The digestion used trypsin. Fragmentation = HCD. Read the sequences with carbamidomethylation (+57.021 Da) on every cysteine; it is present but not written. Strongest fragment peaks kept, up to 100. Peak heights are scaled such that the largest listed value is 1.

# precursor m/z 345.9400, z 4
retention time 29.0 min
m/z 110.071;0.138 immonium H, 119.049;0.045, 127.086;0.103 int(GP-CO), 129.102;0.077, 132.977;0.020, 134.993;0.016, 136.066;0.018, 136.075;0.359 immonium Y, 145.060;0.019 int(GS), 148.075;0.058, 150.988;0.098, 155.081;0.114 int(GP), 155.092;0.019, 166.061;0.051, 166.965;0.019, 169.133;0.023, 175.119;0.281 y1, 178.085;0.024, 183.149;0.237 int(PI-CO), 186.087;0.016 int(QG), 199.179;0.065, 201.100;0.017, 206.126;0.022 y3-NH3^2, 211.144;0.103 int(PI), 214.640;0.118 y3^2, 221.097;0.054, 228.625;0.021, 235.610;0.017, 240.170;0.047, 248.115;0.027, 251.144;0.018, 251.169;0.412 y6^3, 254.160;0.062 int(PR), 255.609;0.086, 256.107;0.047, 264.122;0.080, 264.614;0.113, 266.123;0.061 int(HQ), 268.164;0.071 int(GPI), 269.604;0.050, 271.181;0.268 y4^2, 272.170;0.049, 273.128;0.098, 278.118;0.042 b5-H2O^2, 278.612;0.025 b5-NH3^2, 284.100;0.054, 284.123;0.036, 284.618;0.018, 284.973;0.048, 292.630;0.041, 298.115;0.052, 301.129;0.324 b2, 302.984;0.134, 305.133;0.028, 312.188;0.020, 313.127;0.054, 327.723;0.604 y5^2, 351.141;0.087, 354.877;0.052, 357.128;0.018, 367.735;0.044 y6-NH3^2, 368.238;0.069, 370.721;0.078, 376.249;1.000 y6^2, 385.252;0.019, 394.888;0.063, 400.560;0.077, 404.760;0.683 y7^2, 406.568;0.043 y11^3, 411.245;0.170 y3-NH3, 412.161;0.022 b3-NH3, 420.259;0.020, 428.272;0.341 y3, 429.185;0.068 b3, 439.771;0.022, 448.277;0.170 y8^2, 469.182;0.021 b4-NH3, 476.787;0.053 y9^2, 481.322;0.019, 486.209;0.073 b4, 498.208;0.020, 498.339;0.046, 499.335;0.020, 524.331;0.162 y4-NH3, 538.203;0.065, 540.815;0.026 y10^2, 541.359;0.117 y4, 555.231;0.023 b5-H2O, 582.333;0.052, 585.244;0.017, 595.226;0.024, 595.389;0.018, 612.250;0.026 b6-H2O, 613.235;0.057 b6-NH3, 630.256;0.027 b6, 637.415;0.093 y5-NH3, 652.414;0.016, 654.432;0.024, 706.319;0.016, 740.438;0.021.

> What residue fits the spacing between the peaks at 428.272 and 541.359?
The separation is 113.087, consistent with leucine or isoleucine (L/I) at residue mass 113.084.

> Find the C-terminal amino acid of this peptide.
Arginine (R)

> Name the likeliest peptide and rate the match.
* YHQGSGPILPRR [90%]

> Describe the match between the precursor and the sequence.
Since the calculated m/z is 345.9428, the error works out to -8.2 ppm.

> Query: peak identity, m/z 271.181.
The peak at m/z 271.181 is y4^2: the last 4 residues (LPRR), charge 2+.

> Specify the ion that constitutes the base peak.
The annotation at m/z 376.249 is y6^2, which stands for the last 6 residues (PILPRR), charge 2+.

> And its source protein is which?
Kallikrein-10 (KLK10, O43240), residues 121 to 132.